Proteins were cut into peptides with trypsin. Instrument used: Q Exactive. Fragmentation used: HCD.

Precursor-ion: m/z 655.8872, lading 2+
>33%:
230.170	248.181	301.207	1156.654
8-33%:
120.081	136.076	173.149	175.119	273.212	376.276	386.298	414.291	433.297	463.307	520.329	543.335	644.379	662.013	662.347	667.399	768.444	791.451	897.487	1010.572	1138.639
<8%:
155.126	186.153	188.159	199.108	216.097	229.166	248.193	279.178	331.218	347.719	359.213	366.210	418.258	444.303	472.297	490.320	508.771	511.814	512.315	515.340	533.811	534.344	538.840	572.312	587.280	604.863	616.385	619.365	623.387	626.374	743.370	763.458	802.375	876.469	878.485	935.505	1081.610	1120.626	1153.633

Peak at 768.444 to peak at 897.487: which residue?
The peaks are 129.043 apart, matching glutamate (E) with residue mass 129.043.

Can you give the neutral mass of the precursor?
1309.760 Da, where the mass equals 2 times (m/z − 1.00728).

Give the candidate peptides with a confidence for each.
(+229.16)-AIETFSGK(+229.16)
Match confidence: 0.99
Competing matches: none close

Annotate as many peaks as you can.
ion	m/z
F immonium	120.081
intact tag	230.170
a1	273.212
b1	301.207
y1	376.276
a2	386.298
b2	414.291
y2	433.297
a3	515.340
y3	520.329
b3	543.335
a4	616.385
b4-H2O	626.374
b4	644.379
y4	667.399
a5	763.458
y5	768.444
b5	791.451
b6	878.485
y6	897.487
b7	935.505
y7	1010.572

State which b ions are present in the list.
b1, b2, b3, b4, b5, b6 and b7.

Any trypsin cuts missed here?
Count: 0.